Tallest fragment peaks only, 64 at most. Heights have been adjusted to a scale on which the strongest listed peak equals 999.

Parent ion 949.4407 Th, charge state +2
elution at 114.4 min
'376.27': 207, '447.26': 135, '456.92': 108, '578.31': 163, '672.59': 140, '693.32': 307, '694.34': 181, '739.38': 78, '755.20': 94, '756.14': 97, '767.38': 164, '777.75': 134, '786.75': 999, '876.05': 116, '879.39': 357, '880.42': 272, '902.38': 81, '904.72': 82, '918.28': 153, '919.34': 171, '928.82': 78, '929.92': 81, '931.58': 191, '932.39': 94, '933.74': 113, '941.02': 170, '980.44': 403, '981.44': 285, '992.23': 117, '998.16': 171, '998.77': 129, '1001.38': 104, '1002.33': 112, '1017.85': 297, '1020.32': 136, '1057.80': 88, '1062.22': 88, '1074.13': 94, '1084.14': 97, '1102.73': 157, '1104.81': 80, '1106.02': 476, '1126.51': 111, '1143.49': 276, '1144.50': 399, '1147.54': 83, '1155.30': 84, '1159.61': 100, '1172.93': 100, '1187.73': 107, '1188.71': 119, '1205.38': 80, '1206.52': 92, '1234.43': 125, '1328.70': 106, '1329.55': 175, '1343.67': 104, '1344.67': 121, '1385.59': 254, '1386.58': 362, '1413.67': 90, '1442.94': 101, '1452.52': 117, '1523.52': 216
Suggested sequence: YYWGGQYTWDMAK(+229.16) (high)
Mods: a TMT 6/10/11-plex tag on K13
Molecular formula: C88[13C]4H121N18[15N]O23S
Theoretical neutral mass: 1896.8708 Da
Mass error: -2.1 ppm
Matched intensity: 40%
From protein: Fibrinogen beta chain (FGB, P02675)
Protein positions: 446-458
Observed mass: 1896.867 Da
Residues whose order the peaks leave open: G5-Q6
Assignments:
y1 376.27
y2 447.26
y3 578.31
y4 693.32
y4 iso1 694.34
b6 755.20
y11^2 786.75
y5 879.39
b7 918.28
y6 980.44
y6 iso1 981.44
b8-18 1001.38
b8-17 1002.33
y7-17 1126.51
y7 1143.49
b9 1205.38
y9 1328.70
y10 1385.59

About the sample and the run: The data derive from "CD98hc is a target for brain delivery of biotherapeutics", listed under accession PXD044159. Taxonomy: Homo sapiens. The protease used was trypsin. Mass spectrometer Orbitrap Fusion, fragmentation CID. Fragments were measured at unit resolution, so match them within 0.5 m/z.